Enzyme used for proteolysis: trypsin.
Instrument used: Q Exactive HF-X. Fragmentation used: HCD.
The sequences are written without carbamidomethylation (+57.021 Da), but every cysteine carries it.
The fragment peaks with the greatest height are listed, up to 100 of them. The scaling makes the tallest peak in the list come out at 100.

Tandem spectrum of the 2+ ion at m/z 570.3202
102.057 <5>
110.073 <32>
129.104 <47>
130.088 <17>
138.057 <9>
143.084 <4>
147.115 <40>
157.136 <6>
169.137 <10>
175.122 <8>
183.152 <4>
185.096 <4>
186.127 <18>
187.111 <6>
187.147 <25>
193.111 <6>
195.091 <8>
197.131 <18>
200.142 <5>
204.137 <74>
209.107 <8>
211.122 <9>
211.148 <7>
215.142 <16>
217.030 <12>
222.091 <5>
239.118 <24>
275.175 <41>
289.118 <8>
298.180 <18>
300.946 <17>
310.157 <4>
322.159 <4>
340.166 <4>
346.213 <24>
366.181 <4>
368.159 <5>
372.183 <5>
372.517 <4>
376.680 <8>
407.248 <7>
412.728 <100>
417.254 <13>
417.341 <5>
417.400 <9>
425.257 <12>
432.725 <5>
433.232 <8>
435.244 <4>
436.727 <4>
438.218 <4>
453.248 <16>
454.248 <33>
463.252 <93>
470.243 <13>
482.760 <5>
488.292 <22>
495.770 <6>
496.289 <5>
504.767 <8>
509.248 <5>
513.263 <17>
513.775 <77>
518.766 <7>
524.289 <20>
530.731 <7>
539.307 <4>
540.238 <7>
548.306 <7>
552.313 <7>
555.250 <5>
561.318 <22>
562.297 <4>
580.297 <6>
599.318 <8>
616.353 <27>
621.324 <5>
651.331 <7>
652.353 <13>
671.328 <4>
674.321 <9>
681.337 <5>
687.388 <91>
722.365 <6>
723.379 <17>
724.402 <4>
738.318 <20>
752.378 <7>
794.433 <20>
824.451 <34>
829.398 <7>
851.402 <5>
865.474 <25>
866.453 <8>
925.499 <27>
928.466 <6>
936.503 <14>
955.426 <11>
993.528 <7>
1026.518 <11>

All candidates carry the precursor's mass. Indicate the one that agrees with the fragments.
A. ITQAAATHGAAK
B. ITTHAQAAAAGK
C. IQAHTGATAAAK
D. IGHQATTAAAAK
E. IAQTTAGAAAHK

Option: B; peptide: ITTHAQAAAAGK. Series b and y, matched ions: 8 for A, 19 for B, 4 for C, 4 for D and 4 for E.

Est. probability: 0.99
Ion assignments: 110.073 imm H, 129.104 y1-18, 130.088 y1-17, 143.084 AA internal, 147.115 y1, 186.127 y2-18, 187.111 y2-17, 187.147 a2, 197.131 b2-18, 204.137 y2, 209.107 HA internal, 211.122 TH-28 internal, 215.142 b2, 239.118 TH internal, 275.175 y3, 298.180 b3-18, 310.157 THA internal, 340.166 TTH internal, 346.213 y4, 412.728 y9^2, 417.254 y5, 425.257 a4, 433.232 b9^2, 435.244 b4-18, 438.218 THAQ internal, 453.248 b4, 454.248 y10-18^2, 463.252 y10^2, 488.292 y6, 504.767 y11-18^2, 513.775 y11^2, 524.289 b5, 561.318 precursor-18^2, 599.318 y7-17, 616.353 y7, 652.353 b6, 687.388 y8, 794.433 b8, 824.451 y9, 925.499 y10, 936.503 b10, 993.528 b11